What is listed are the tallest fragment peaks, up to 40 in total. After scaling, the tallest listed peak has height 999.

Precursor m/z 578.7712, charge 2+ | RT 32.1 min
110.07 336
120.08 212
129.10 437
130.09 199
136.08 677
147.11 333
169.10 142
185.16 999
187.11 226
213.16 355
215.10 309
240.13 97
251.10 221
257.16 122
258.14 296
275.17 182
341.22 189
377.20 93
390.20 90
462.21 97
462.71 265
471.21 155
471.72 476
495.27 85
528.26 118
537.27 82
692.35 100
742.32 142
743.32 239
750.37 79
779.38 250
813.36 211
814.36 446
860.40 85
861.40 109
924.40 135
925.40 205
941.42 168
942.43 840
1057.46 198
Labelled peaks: 147.11: y1, 377.20: y3, 692.35: y6, 779.38: y7, 390.20: y7 2+, 1057.46: y9, 215.10: b2, 129.10: y1-H2O, 130.09: y1-NH3, 258.14: y2-H2O, 187.11: a2, 251.10: internal YS, 136.08: immonium Y
ID: VDYSDSLTEK, probability 99%
Modified residues: none
Calculated monoisotopic mass: 1155.5295 Da
Bonds covered: 6 of 9
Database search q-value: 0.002
Taxon: Homo sapiens
Measured neutral mass: 1155.528 Da

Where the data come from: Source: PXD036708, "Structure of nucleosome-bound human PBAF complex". Organism of origin: Homo sapiens. Sample details: strain: Expi293F; material: purified recombinant PBAF complex bound to acetylated nucleosome; treatment: DSS cross-linking with ADP-BeF3. Digestion: trypsin. For these measurements the instrument was Q Exactive and fragmentation was done by HCD.